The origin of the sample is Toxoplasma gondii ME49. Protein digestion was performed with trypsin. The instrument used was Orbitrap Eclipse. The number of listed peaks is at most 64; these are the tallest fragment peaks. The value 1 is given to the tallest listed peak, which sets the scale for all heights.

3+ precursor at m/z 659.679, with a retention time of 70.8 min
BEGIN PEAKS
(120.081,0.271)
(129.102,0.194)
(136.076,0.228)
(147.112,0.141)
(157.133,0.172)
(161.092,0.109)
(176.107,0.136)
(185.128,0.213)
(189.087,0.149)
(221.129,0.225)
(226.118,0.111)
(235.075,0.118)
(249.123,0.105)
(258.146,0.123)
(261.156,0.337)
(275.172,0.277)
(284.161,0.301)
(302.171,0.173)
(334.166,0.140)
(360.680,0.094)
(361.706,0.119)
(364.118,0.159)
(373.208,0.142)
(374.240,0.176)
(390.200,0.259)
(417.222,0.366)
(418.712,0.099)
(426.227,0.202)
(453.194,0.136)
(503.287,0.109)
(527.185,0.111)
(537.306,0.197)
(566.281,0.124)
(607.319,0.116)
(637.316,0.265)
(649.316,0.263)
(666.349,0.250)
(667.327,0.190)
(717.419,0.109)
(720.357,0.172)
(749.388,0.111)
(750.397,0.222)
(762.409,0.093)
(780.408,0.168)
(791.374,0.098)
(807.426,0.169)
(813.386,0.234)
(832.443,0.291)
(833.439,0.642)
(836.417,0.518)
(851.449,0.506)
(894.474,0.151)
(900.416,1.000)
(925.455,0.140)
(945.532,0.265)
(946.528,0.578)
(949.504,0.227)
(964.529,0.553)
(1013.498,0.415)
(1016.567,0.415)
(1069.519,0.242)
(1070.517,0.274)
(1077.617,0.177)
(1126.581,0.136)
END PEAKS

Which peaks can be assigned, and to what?
147.112 -> y1; 261.156 -> y2; 374.240 -> y3; 537.306 -> y4; 666.349 -> y5; 813.386 -> y6; 900.416 -> y7; 1013.498 -> y8; 1126.581 -> y9; 185.128 -> b2; 637.316 -> b6; 750.397 -> b7; 851.449 -> b8; 426.227 -> b8 2+; 964.529 -> b9; 1077.617 -> b10; 129.102 -> y1-H2O; 649.316 -> y5-NH3; 749.388 -> y6-CH4SO; 836.417 -> y7-CH4SO; 949.504 -> y8-CH4SO; 833.439 -> b8-H2O; 417.222 -> b8-H2O 2+; 946.528 -> b9-H2O; 157.133 -> a2; 235.075 -> internal SM(+15.99); 364.118 -> internal SM(+15.99)E; 453.194 -> internal PHAM(+15.99); 527.185 -> internal SM(+15.99)EY; 566.281 -> internal PHAM(+15.99)I; 667.327 -> internal PHAM(+15.99)IT; 136.076 -> Y immonium

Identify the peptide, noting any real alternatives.
* IAPHAM(+15.99)ITLISM(+15.99)EYLNK (confidence 0.99)

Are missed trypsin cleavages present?
Count: 0.

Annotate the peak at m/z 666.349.
m/z 666.349 corresponds to y5, i.e. the last 5 residues (EYLNK), charge 1+.